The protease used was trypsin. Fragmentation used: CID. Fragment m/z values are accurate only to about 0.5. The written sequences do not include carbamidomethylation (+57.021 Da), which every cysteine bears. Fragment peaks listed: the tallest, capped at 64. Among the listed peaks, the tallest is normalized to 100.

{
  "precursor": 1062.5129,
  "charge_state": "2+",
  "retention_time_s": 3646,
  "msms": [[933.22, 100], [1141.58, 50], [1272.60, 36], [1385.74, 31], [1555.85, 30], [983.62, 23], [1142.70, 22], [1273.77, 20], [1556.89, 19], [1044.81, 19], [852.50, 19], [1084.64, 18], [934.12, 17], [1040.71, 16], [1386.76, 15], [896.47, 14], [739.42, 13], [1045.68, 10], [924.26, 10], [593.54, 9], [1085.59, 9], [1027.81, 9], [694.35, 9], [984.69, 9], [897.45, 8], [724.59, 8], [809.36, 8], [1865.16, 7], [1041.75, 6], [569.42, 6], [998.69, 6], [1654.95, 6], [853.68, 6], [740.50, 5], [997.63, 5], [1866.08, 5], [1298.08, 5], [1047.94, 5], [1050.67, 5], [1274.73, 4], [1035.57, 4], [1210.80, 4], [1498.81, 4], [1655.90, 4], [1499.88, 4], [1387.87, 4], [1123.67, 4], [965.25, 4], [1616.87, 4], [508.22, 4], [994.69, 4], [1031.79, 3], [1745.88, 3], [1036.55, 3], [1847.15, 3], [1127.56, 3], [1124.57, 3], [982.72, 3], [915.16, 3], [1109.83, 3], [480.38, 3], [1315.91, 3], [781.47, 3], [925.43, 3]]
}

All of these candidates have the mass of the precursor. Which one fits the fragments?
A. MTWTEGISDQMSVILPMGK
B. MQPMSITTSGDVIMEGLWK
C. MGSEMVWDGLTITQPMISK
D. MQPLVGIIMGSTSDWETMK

(D)

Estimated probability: 99%
Peaks accounted for: 508.22: y4; 694.35: y5; 809.36: y6; 896.47: y7; 997.63: y8; 1084.64: y9; 1141.58: y10; 1272.60: y11; 1385.74: y12; 1498.81: y13; 1555.85: y14; 1654.95: y15; 1865.16: y17; 933.22: y17^2; 569.42: b5; 739.42: b7; 852.50: b8; 983.62: b9; 1040.71: b10; 1127.56: b11; 1315.91: b13; 1616.87: b15; 1745.88: b16; 1123.67: y10-H2O; 924.26: y17-H2O^2; 1109.83: b11-H2O; 1210.80: b12-H2O; 740.50: b7 M+1; 853.68: b8 M+1; 897.45: y7 M+1; 984.69: b9 M+1; 1041.75: b10 M+1; 1085.59: y9 M+1; 1142.70: y10 M+1; 1273.77: y11 M+1; 1386.76: y12 M+1; 1499.88: y13 M+1; 1556.89: y14 M+1; 1655.90: y15 M+1; 1866.08: y17 M+1